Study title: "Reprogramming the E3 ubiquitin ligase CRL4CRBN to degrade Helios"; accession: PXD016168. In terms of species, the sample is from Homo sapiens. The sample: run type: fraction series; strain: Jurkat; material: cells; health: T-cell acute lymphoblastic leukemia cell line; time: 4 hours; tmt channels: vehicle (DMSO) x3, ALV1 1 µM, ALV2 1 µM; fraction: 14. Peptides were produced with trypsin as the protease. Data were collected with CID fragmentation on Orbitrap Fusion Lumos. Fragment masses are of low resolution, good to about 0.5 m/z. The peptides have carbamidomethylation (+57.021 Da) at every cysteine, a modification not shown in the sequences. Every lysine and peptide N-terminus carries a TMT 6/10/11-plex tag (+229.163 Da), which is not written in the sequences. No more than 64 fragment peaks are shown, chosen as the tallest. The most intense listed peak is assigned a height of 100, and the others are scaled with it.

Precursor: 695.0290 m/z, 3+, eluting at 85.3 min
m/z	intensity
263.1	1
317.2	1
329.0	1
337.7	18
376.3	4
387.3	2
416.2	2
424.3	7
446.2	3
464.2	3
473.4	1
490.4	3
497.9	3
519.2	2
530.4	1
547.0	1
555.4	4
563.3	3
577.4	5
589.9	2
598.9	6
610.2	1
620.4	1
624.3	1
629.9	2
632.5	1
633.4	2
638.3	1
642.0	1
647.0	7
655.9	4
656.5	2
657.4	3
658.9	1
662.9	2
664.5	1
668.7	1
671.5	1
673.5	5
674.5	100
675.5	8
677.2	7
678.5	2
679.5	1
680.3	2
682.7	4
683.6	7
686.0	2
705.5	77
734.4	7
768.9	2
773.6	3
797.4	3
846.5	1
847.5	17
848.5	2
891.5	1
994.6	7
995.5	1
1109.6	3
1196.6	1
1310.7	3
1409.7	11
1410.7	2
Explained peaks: y2 +NK (490.4) | y3 +S (577.4) | y4 +P (674.5) | y4^2+ (337.7) | y5 +V (773.6) | b5 (734.4) | b6 +I (847.5) | b6^2+ (424.3) | b7 +F (994.6) | b7^2+ (497.9) | b8 +D (1109.6) | b8^2+ (555.4) | b9 +S (1196.6) | b9^2+ (598.9) | b10 +N (1310.7) | b10^2+ (655.9) | b11 +V (1409.7) | b11^2+ (705.5) | b13^2+ +PS (797.4) | y4-H2O (656.5) | y4-NH3 (657.4) | b10-H2O^2+ (647.0) | b6 isotope (848.5) | b7 isotope (995.5) | b11 isotope (1410.7)
Leading candidate: SSDTNIFDSNVPSNK
Assignment confidence: 99%
Molecular formula: C83[13C]8H145N21[15N]2O32; Calculated mass: 2082.0635 Da; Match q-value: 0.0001; Source protein: Zinc finger CCCH domain-containing protein 14 (ZC3H14, Q6PJT7); Taxon: Homo sapiens; Observed mass: 2082.065 Da; Residues the ladder does not order: S1-N5, N14-K15